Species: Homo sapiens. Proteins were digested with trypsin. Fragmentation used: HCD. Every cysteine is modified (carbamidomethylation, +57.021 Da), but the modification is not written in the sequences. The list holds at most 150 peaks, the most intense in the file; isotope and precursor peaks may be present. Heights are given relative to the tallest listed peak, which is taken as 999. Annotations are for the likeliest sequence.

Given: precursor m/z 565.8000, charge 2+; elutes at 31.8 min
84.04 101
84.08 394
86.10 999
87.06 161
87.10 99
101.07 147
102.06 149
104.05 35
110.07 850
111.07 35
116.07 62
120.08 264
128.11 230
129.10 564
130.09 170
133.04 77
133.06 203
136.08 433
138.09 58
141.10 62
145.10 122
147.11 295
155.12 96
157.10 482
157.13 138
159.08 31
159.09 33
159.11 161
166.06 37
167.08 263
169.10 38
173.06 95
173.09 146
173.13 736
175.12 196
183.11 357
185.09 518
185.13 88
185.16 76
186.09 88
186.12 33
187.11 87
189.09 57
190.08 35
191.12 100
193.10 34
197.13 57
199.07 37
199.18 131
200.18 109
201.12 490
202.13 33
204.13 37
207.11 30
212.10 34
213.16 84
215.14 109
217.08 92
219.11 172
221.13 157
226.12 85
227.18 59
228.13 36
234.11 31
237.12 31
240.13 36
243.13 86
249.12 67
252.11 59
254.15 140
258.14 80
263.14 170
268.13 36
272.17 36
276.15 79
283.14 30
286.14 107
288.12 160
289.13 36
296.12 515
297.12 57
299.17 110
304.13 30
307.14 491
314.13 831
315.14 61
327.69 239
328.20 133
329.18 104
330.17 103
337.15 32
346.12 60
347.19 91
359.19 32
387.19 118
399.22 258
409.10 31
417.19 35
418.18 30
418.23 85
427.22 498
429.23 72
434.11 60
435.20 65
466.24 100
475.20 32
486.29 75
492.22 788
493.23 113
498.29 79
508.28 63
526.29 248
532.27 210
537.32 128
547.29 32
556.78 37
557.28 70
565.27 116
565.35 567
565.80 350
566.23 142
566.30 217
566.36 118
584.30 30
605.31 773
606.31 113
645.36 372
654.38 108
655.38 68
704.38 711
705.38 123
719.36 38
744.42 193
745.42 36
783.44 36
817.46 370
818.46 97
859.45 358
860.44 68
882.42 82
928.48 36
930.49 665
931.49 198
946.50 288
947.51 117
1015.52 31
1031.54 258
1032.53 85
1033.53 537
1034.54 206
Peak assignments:
147.11	y1
307.14	y2
435.20	y3
492.22	y4
605.31	y5
704.38	y6
817.46	y7
946.50	y8
1033.53	y9
185.09	b2
314.13	b3
427.22	b4
526.29	b5
129.10	y1-H2O
130.09	y1-NH3
289.13	y2-H2O
417.19	y3-H2O
418.18	y3-NH3
475.20	y4-NH3
1015.52	y9-H2O
167.08	b2-H2O
296.12	b3-H2O
508.28	b5-H2O
157.10	a2
286.14	a3
399.22	a4
498.29	a5
557.28	p-NH3++
565.80	p++
185.16	internal IV-CO
186.09	internal GQ
189.09	internal SE-CO
199.07	internal SE-H2O
213.16	internal IV
215.14	internal EI-CO
217.08	internal SE
243.13	internal EI
299.17	internal IGQ
330.17	internal SEI
346.12	internal GQC
429.23	internal SEIV
84.04	imm(E-H2O)
84.08	imm(K-NH3)
86.10	imm(L/I)
101.07	imm(Q)
102.06	imm(E)
133.04	imm(C(cam))
87.10	imm(L/I) iso1
297.12	b3-H2O iso1
315.14	b3 iso1
493.23	y4 iso1
566.30	p++ iso1
606.31	y5 iso1
705.38	y6 iso1
818.46	y7 iso1
947.51	y8 iso1
1034.54	y9 iso1
Top candidate: PSEIVIGQCK
P(correct): 0.99
Modified residues: only the fixed ones
Monoisotopic mass: 1129.5801 Da
Explained intensity: 52%
Bonds covered: 9 of 9
Organism: Homo sapiens
Observed mass: 1129.585 Da
Stretches of unproven order: none